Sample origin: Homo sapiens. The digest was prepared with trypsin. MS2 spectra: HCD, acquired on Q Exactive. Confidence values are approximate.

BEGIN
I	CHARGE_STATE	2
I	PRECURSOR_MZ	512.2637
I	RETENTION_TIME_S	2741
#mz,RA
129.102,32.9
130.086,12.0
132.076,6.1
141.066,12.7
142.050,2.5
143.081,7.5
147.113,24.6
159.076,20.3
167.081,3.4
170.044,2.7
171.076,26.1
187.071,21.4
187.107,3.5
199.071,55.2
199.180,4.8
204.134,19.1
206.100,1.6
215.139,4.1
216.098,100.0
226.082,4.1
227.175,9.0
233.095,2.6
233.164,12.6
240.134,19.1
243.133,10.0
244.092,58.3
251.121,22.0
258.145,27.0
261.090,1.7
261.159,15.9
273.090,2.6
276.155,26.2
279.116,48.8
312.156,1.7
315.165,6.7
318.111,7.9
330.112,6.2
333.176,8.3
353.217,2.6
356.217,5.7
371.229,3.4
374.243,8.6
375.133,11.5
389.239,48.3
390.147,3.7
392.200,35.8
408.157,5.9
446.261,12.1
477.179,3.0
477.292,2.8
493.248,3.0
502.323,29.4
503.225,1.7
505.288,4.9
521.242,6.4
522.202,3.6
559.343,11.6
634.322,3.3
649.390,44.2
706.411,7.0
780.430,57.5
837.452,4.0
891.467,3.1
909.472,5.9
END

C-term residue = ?
Lysine, K.

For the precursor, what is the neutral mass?
Using (m/z − 1.00728) × 2, the mass is 1022.513 Da.

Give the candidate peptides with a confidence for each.
  [Carbamidomethyl]-GEMFILEK 85%

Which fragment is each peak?
y1-H2O at 129.10 | y1-NH3 at 130.09 | y1 at 147.11 | IL-CO internal at 199.18 | LE-CO internal at 215.14 | a2 at 216.10 | b2-H2O at 226.08 | IL internal at 227.18 | EM-CO internal at 233.10 | FI-CO internal at 233.16 | LE internal at 243.13 | b2 at 244.09 | MF-CO internal at 251.12 | y2-H2O at 258.15 | EM internal at 261.09 | FI internal at 261.16 | y2 at 276.16 | MF internal at 279.12 | ILE internal at 356.22 | y3-H2O at 371.23 | FIL internal at 374.24 | b3 at 375.13 | y3 at 389.24 | EMF-H2O internal at 390.15 | MFI internal at 392.20 | EMF internal at 408.16 | y4 at 502.32 | EMFI internal at 521.24 | b4 at 522.20 | y5 at 649.39 | y6 at 780.43 | y7-H2O at 891.47 | y7 at 909.47